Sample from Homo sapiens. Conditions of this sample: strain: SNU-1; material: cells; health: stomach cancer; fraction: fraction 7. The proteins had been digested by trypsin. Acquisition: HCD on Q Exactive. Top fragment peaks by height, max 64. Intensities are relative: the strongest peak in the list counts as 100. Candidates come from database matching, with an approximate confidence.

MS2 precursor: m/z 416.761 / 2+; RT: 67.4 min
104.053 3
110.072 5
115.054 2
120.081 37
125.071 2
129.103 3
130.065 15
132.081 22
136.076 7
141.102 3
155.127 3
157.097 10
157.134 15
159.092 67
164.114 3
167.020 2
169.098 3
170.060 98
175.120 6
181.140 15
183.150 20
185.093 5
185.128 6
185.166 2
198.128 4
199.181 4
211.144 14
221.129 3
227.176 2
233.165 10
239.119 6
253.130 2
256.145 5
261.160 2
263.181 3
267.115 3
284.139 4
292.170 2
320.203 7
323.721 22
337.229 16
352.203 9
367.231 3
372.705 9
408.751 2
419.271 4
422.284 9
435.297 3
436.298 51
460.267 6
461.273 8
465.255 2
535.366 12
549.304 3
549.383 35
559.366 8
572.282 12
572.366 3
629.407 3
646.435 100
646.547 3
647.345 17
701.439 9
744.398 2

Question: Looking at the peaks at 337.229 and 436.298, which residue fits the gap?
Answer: They sit 99.069 apart, and that matches valine (V) (residue mass 99.068).

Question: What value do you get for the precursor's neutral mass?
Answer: With 1.00728 as the proton mass, (m/z − 1.00728) × 2 = 831.507 Da.

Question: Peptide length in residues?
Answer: 7 residues.

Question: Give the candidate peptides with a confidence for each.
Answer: WPIVGVR(+6) (prob. 0.99)

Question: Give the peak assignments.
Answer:
- y6, 646.44
- imm W, 159.09
- y4, 436.30
- y5, 549.38
- y6++, 323.72
- internal PI-CO, 183.15
- y3, 337.23
- y1, 181.14
- internal PI, 211.14
- internal VG, 157.10
- y3-NH3, 320.20
- a2, 256.15
- y4-NH3, 419.27
- b2, 284.14
- y2-NH3, 263.18
- internal VG-CO, 129.10
- y1-NH3, 164.11
- y6-NH3, 629.41

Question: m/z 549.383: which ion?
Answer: The ion observed at m/z 549.383 is y5. It represents the last 5 residues (IVGVR), charge 1+.

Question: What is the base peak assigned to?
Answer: The ion at m/z 646.435 is y6, corresponding to the last 6 residues (PIVGVR), charge 1+.

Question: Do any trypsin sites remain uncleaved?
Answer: No missed sites.